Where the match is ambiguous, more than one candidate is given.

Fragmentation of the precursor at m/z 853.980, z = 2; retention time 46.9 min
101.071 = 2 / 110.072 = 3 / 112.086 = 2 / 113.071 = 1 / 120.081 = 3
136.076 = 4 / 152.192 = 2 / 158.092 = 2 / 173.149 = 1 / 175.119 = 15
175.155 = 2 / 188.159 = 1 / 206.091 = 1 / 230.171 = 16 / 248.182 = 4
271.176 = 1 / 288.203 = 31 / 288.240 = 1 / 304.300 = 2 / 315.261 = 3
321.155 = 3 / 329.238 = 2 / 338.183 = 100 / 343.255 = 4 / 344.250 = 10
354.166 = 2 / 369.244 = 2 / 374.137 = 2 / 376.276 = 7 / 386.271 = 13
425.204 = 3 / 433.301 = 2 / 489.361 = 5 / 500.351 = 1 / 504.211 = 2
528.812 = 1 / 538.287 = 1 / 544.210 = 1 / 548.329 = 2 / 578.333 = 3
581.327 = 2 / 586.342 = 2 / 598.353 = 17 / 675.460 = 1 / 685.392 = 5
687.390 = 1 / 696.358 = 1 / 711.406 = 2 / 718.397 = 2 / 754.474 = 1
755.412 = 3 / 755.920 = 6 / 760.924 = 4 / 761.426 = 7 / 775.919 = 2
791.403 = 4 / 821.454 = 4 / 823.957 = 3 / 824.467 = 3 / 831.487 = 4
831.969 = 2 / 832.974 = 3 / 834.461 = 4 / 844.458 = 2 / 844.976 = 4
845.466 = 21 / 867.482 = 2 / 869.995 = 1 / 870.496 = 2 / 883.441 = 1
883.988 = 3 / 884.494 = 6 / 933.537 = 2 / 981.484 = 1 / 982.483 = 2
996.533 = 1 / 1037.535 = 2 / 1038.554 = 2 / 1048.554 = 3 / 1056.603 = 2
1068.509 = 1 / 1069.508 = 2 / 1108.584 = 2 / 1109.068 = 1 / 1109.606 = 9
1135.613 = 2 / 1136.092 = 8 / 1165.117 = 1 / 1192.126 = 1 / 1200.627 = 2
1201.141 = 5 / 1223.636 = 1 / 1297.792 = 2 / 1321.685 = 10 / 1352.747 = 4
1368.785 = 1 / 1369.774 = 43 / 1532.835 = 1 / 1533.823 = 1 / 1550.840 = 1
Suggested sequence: [TMT6plex]-RPDLLTMVVDYR
Estimated confidence: 0.99
Mods: a TMT 6/10/11-plex tag on the N-terminus
Formula: C73[13C]4H128N19[15N]O21S
Explained intensity: 55%
Cleavages seen: 7 of 11
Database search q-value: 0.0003
Order not shown by the fragments: P2-D3, T6-M7, V8-D10
Labelled peaks: [(112.086, "Imm-R-NH3"), (136.076, "Imm-Y"), (158.092, "y1-NH3"), (175.119, "y1"), (230.171, "cleaved tag"), (321.155, "y2-NH3"), (338.183, "y2"), (386.271, "b1"), (528.812, "b7^2"), (581.327, "b3-NH3"), (598.353, "b3"), (685.392, "b10^2"), (844.976, "precursor-H2O^2"), (845.466, "precursor-NH3^2"), (883.441, "y7"), (996.533, "y8"), (1056.603, "b7"), (1109.606, "y9"), (1321.685, "y11"), (1352.747, "b10-NH3"), (1369.774, "b10"), (1532.835, "b11")]
Probable co-eluting peptide: [TMT6plex]-INETFVDK[TMT6plex]DFVPYQDIR [z=3] - y2 288.203, b3 586.342, b4 687.390, y6 791.403, b5 834.461, b7 1048.554

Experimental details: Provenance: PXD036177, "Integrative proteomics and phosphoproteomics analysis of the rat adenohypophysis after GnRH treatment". Organism: Rattus norvegicus. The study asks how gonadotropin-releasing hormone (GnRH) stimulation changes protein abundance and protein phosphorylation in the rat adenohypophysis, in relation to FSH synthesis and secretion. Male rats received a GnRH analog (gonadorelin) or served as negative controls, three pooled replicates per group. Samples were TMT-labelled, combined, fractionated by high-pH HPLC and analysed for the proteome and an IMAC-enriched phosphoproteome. Conditions of this sample: material: adenohypophysis; multiplexed conditions: negative control and GnRH (gonadorelin) treated. The sample was digested using trypsin. Precursors were fragmented using HCD; instrument: Q Exactive HF.